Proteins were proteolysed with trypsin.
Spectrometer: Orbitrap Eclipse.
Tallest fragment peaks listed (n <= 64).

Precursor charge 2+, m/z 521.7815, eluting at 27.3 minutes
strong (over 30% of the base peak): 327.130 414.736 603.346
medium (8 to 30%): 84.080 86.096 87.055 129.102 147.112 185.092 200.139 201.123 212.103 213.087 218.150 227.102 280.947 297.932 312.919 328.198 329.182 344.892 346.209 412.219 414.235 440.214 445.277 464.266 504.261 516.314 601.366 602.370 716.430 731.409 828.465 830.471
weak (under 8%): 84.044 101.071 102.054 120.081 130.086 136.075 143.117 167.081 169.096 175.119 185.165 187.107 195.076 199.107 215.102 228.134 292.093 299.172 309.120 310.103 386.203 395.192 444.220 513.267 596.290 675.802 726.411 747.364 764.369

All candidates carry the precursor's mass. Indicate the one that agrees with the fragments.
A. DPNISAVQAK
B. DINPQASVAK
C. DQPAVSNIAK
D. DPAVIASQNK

(A)
The number of matched b and y ions is 12 for A, 5 for B, 4 for C and 4 for D.

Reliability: 0.99
What each peak is:
imm(Q-NH3): 84.044
imm(K-NH3): 84.080
imm(L/I): 86.096
imm(N): 87.055
imm(Q): 101.071
y1-H2O: 129.102
y1-NH3: 130.086
y1: 147.112
a2: 185.092
b2-H2O: 195.076
y2-H2O: 200.139
y2-NH3: 201.123
int. PN: 212.103
b2: 213.087
y2: 218.150
int. NI: 228.134
int. AVQ: 299.172
b3-H2O: 309.120
b3-NH3: 310.103
b3: 327.130
y3-H2O: 328.198
y3-NH3: 329.182
y3: 346.209
int. NISA: 386.203
a4: 412.219
b4: 440.214
y4: 445.277
y9 2+: 464.266
p-NH3 2+: 513.267
y5: 516.314
y6: 603.346
y7: 716.430
y8: 830.471